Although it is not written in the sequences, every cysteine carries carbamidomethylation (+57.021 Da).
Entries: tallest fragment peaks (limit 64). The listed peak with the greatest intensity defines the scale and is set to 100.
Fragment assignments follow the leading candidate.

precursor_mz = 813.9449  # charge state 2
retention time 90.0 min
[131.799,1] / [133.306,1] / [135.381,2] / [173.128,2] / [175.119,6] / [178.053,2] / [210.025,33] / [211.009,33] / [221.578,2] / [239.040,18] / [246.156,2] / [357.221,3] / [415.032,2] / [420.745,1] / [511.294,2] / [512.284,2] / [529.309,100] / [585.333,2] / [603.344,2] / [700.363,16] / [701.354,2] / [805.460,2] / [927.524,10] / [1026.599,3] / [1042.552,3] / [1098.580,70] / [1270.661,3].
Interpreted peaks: 173.13 [a2]; 175.12 [y1]; 246.16 [y2]; 357.22 [b3]; 511.29 [y5-H2O]; 512.28 [y5-NH3]; 529.31 [y5]; 585.33 [b5]; 700.36 [b6]; 927.52 [y9]; 1042.55 [y10]; 1098.58 [b10]; 1270.66 [y12]
Putative IDs:
* SIRVEDAIVDPSVAR, 90%
PTMs: none | Elemental formula: C69H119N21O24 | Calculated mass: 1625.8737 Da | Error: +1.0 ppm | Backbone bonds with an ion: 6 of 14 | Observed mass: 1625.875 Da | Order taken from the database: S1-R3, V4-E5, A7-D10, P11-V13

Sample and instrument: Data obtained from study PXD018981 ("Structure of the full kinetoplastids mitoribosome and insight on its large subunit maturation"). Species listed for the study: Leishmania tarentolae and Trypanosoma cruzi cruzi. Peptides were produced with trypsin as the protease. Instrument | Q Exactive.